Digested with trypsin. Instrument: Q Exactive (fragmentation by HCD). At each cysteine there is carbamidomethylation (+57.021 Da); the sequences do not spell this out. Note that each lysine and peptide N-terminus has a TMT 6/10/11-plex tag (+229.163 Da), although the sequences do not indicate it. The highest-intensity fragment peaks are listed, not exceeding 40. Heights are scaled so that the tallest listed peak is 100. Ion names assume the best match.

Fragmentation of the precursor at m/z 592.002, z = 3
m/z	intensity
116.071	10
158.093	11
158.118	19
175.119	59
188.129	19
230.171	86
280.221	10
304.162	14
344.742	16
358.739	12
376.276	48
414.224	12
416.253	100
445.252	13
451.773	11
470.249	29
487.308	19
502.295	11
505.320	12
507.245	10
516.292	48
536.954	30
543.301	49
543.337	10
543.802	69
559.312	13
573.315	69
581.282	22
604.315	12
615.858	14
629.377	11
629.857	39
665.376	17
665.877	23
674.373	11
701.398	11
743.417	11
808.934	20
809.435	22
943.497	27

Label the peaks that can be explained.
175.119 is y1 +R, 445.252 is y4 +AAQ, 516.292 is y5 +A, 629.377 is y6 +L, 743.417 is y7 +N, 943.497 is y9 +AE, 358.739 is b2++ +KE, 416.253 is b3++ +D, 451.773 is b4++ +A, 573.315 is b6++ +EN, 629.857 is b7++ +L, 665.376 is b8++ +A, 158.093 is y1-NH3, 230.171 is intact tag, 665.877 is b8++ 13C

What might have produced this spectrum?
KEDAENLAAAQR, near certain